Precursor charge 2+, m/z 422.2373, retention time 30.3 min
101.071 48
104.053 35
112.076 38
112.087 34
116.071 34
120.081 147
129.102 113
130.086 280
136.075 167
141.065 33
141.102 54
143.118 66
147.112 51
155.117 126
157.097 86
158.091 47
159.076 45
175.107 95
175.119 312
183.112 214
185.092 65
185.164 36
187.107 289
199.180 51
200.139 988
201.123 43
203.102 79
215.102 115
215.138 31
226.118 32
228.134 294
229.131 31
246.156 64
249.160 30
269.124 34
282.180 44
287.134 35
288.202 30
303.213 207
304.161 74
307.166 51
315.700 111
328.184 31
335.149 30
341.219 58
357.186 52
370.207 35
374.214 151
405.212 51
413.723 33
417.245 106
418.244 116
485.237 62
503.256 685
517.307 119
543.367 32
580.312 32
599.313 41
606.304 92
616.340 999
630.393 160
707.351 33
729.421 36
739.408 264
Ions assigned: imm. Q (101.07) | imm. R-NH3 (112.09) | y1-NH3+ (158.09) | y1+ (175.12) | a2+ (200.14) | b2+ (228.13) | y2-NH3+ (229.13) | y2+ (246.16) | b3+ (341.22) | y3-NH3+ (357.19) | y3+ (374.21) | precursor-NH3++ (413.72) | y4+ (503.26) | b5-H2O+ (580.31) | y5-NH3+ (599.31) | y5+ (616.34) | y6+ (729.42)
Top candidate: NLIEQAR
Certainty: confident
PTMs: none | Elemental formula: C35H62N12O12 | Theoretical neutral mass: 842.4610 Da | Intensity explained: 49% | Cleavages seen: 6 of 6 | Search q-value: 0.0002 | From protein: CREG-like beta-barrel domain-containing protein (Mp_1g14870, A0AAF6AQ98) | Residues: 194-200 | Taxon: Marchantia polymorpha | Order taken from the database: none

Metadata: The sample analysed here came from Marchantia polymorpha. Recorded for this sample: run type: fraction series; material: thallus with rhizoids; pooled conditions: Tak-1, Tak-2, Mpfer-1, Mpmri-1; extract: strong cation exchange fractionation; fraction: SCX fraction 7. Proteins were proteolysed with trypsin. These are HCD spectra acquired on Q Exactive Plus.